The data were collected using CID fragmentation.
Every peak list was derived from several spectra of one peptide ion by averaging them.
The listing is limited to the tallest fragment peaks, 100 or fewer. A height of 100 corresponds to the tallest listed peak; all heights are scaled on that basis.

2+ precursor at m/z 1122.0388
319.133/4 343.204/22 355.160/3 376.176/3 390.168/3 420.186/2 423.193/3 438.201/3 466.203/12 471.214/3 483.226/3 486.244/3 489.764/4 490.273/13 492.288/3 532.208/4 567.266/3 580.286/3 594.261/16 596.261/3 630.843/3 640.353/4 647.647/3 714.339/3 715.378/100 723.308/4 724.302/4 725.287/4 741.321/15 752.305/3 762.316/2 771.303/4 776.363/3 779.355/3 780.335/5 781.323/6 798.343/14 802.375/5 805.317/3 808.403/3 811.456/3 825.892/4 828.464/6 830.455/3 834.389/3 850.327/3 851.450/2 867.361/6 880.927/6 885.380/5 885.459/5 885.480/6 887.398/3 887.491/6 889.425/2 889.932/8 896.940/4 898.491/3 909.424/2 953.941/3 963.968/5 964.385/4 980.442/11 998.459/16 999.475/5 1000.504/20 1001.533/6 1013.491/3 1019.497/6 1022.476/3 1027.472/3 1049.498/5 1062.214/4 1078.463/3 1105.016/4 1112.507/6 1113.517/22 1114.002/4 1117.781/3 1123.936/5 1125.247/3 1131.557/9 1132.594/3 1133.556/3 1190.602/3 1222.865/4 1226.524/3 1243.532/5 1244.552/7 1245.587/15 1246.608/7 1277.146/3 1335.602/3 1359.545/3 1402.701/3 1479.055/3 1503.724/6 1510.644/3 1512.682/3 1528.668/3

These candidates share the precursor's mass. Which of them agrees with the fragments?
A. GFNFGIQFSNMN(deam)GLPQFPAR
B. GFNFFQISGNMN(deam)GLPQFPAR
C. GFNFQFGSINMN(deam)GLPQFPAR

Candidate C: GFNFQFGSINMN(deam)GLPQFPAR. b and y ions matched in the spectrum: 15 for A, 16 for B and 19 for C.

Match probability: 0.99
Interpreted peaks:
  319.13 b3
  343.20 y3
  390.17 internal NFQ
  420.19 internal QFGS
  423.19 internal FQF
  438.20 a4
  466.20 b4
  490.27 y4
  594.26 b5
  714.34 y13-18(2+)
  715.38 y6
  723.31 b6-18
  724.30 b6-17
  741.32 b6
  780.34 b7-18
  781.32 b7-17
  798.34 b7
  828.46 y7
  867.36 b8-18
  880.93 y16-17(2+)
  885.38 b8
  885.48 y8
  889.43 y16(2+)
  953.94 y17-18(2+)
  980.44 b9-18
  998.46 b9
  999.48 b9 iso1
  1000.50 y9
  1112.51 b10
  1113.52 precursor-17(2+)
  1114.00 precursor-17(2+) iso1
  1131.56 y10
  1226.52 b11-17
  1243.53 b11
  1245.59 y11
  1246.61 y11 iso1
  1510.64 b14-18
  1528.67 b14